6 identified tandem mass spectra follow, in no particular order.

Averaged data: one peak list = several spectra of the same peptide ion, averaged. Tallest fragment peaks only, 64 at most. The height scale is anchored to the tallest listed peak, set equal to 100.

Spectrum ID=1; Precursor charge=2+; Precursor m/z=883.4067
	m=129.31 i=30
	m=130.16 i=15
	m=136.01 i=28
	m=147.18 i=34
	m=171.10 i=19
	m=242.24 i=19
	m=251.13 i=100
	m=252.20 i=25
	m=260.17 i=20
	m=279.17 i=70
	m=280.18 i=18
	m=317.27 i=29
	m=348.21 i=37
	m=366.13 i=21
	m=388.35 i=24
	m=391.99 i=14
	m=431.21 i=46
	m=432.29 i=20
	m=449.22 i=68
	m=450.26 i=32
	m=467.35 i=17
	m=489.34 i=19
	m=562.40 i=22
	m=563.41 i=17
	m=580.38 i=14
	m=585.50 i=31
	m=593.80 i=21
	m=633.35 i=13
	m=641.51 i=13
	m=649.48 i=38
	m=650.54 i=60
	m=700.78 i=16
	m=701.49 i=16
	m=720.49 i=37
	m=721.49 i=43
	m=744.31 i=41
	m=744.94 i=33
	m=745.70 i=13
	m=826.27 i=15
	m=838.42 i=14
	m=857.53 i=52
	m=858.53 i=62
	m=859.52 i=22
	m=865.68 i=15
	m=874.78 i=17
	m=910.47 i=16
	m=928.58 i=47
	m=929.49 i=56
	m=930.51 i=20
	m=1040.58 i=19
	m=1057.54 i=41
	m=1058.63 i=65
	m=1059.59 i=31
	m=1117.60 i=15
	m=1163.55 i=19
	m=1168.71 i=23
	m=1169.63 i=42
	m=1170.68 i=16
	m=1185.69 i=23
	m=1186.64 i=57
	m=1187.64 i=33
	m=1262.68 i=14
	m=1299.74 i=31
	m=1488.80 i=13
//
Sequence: DYSTLQ(+0.98)EAHAC(+57.02)TAGLK
Chance of being right: 0.99
Not ruled out: n/a
Mods: deamidation on Q6 and carbamidomethylation on C11
Elemental formula: C74H116N20O28S
Fragment assignments: [(251.13, "a2"), (279.17, "b2"), (449.22, "b4-H2O"), (650.54, "y12++"), (1186.64, "y11"), (857.53, "y8"), (928.58, "y9"), (1057.54, "y10"), (744.31, "y14++"), (649.48, "y6"), (348.21, "b3-H2O"), (720.49, "y7"), (147.18, "y1"), (1187.64, "y11 isotope"), (1299.74, "y12"), (317.27, "y3"), (388.35, "y4"), (1168.71, "y11-H2O"), (562.40, "b5-H2O"), (593.80, "y11++"), (366.13, "b3"), (260.17, "y2"), (1040.58, "y10-NH3"), (242.24, "y2-H2O"), (489.34, "y5"), (874.78, "prec-H2O++"), (467.35, "b4"), (910.47, "y9-H2O"), (1117.60, "b10"), (826.27, "y15++"), (580.38, "b5"), (838.42, "b7"), (641.51, "y12-H2O++")]

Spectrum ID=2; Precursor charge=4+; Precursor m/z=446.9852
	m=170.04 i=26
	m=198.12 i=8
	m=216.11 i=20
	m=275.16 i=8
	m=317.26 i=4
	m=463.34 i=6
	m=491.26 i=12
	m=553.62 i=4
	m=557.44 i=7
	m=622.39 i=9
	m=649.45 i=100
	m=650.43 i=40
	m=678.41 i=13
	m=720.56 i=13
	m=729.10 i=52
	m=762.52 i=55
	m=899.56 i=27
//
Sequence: AGSLWEELHIHHSIR
Chance of being right: 0.90
Not ruled out: n/a
Mods: none
Elemental formula: C80H121N25O22
Fragment assignments: [(649.45, "y5"), (762.52, "y6"), (729.10, "y11++"), (650.43, "y5 isotope"), (899.56, "y7"), (216.11, "b3"), (198.12, "b3-H2O")]

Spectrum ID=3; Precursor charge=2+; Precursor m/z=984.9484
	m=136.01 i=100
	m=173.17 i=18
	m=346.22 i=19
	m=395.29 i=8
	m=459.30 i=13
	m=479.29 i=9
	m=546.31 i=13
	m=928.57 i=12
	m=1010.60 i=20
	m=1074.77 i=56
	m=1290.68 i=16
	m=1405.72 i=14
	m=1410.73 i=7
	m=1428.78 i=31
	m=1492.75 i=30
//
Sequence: EAYLSDSEFQTVFGM(+15.99)TK
Chance of being right: 0.90
Not ruled out: n/a
Mods: oxidation on M15
Elemental formula: C87H129N19O31S
Fragment assignments: [(136.01, "imm Y"), (1074.77, "y9"), (1492.75, "y13"), (346.22, "b3-H2O"), (173.17, "a2"), (1290.68, "y11"), (1405.72, "y12"), (546.31, "b5-H2O"), (459.30, "b4-H2O"), (395.29, "y3")]

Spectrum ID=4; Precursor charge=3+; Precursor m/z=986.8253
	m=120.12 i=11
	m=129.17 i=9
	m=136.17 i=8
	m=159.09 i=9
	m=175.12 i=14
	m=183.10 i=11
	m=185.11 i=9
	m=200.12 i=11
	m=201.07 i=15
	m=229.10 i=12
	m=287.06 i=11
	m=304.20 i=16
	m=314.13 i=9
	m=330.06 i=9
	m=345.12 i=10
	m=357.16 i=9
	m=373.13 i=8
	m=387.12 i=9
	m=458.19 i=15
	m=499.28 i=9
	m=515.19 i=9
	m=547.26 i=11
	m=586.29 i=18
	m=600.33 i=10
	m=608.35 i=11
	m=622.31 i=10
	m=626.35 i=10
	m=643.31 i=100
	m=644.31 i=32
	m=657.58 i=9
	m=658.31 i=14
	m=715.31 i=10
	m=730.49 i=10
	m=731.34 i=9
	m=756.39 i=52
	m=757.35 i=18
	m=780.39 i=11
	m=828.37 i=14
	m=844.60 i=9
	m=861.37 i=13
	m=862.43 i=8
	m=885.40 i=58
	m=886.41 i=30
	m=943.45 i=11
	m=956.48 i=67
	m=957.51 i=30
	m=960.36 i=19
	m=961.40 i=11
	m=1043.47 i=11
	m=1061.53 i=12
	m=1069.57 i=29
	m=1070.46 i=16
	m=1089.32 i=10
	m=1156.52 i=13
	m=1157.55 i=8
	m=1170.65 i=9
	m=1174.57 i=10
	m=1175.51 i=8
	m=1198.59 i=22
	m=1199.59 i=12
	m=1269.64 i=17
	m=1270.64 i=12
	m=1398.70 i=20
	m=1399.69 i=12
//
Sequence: AASDLQSGMVTISAQ(+0.98)VEAELAELPLEER
Chance of being right: 0.99
Not ruled out: n/a
Mods: deamidation on Q15
Elemental formula: C125H208N32O48S
Fragment assignments: [(643.31, "y5"), (956.48, "y8"), (885.40, "y7"), (756.39, "y6"), (644.31, "y5 isotope"), (886.41, "y7 isotope"), (957.51, "y8 isotope"), (1069.57, "y9"), (1198.59, "y10"), (1398.70, "y12"), (960.36, "b10"), (757.35, "y6 isotope"), (586.29, "b6"), (1269.64, "y11"), (304.20, "y2"), (1070.46, "y9 isotope"), (458.19, "b5"), (175.12, "y1"), (1156.52, "b12-H2O"), (861.37, "b9"), (1061.53, "b11"), (1199.59, "y10 isotope"), (1399.69, "y12 isotope"), (1270.64, "y11 isotope"), (943.45, "b10-NH3"), (1043.47, "b11-H2O"), (961.40, "b10 isotope"), (345.12, "b4"), (1174.57, "b12"), (862.43, "b9 isotope"), (1175.51, "b12 isotope")]

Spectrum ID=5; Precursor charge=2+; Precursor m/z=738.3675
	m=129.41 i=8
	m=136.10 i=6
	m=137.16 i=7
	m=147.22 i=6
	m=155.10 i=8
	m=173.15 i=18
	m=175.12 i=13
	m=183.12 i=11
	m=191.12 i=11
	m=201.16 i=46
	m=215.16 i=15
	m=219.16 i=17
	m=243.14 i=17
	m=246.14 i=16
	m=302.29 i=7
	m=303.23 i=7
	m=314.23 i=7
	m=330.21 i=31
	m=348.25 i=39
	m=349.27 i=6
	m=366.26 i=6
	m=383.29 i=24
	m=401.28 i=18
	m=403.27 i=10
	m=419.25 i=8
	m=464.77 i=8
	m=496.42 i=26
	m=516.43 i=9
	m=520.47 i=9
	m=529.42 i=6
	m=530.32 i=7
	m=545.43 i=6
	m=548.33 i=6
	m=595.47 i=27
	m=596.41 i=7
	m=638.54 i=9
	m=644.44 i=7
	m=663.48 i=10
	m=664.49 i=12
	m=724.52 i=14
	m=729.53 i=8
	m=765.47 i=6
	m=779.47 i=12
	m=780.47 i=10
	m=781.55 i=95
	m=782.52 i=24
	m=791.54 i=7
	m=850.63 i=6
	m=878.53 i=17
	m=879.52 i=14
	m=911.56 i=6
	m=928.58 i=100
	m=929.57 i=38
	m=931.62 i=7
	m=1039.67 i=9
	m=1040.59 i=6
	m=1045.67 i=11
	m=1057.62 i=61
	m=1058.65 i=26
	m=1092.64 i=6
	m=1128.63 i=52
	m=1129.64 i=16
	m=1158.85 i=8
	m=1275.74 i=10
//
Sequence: EAFAEFGEVLHAR
Chance of being right: 0.99
Not ruled out: n/a
Mods: none
Elemental formula: C67H98N18O20
Fragment assignments: [(928.58, "y8"), (781.55, "y7"), (1057.62, "y9"), (1128.63, "y10"), (201.16, "b2"), (348.25, "b3"), (929.57, "y8 isotope"), (330.21, "b3-H2O"), (595.47, "y5"), (496.42, "y4"), (1058.65, "y9 isotope"), (782.52, "y7 isotope"), (383.29, "y3"), (173.15, "a2"), (401.28, "b4-H2O"), (1129.64, "y10 isotope"), (246.14, "y2"), (724.52, "y6"), (175.12, "y1"), (183.12, "b2-H2O"), (1275.74, "y11"), (638.54, "y11++"), (1039.67, "y9-H2O"), (419.25, "b4"), (464.77, "y8++"), (729.53, "prec-H2O++"), (530.32, "b5-H2O"), (596.41, "y5 isotope"), (548.33, "b5"), (529.42, "y9++"), (911.56, "y8-NH3"), (366.26, "y3-NH3")]

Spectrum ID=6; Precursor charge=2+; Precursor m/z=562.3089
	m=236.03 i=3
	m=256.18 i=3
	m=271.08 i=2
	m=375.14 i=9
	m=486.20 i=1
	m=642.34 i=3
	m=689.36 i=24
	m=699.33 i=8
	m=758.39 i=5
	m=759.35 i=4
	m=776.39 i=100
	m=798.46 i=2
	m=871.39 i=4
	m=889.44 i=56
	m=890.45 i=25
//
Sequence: AYISSNLSLR
Chance of being right: 0.90
Not ruled out: n/a
Mods: none
Elemental formula: C49H82N14O16
Fragment assignments: [(776.39, "y7"), (889.44, "y8"), (890.45, "y8 isotope"), (689.36, "y6"), (375.14, "y3"), (758.39, "y7-H2O"), (871.39, "y8-H2O"), (271.08, "y2-NH3")]

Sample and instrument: organism=Zea mays. Fragmentation used: HCD. MS2 resolution: low (0.5 m/z tolerance).